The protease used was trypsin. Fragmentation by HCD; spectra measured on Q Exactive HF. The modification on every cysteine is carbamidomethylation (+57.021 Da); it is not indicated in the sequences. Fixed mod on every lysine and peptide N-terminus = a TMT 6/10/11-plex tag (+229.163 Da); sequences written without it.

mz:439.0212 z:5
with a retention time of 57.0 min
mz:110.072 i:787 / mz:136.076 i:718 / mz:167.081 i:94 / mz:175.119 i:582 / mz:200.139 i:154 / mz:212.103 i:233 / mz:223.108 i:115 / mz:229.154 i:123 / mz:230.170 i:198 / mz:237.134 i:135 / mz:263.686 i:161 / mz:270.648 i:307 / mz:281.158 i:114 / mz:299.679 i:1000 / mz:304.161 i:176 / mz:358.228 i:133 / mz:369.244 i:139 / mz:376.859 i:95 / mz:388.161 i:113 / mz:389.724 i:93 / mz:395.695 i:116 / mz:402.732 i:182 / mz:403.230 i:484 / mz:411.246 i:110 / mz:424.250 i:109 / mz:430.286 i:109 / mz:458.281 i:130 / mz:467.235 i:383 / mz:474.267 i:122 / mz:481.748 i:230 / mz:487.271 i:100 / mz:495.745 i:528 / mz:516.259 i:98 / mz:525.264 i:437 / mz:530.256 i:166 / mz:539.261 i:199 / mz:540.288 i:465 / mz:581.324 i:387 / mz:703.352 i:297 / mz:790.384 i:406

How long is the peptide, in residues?
Length: 17 residues.

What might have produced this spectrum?
RPDYDGGSPNLSYHVER (near certain, 99%)

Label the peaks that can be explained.
110.07 = immonium H; 136.08 = immonium Y; 175.12 = y1; 212.10 = int PN; 230.17 = whole tag; 237.13 = int HV; 270.65 = y4^2; 299.68 = b3^2; 304.16 = y2; 388.16 = int SYH; 395.70 = y6^2; 403.23 = y3; 467.24 = b6^2; 495.75 = b7^2; 530.26 = b8-H2O^2; 539.26 = b8^2; 540.29 = y4; 581.32 = b3-NH3; 703.35 = y5; 790.38 = y6

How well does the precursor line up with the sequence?
The expected m/z is 439.0204, making the error +1.8 ppm.

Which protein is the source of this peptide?
Titin (Ttn, A2ASS6), residues 19912 to 19928.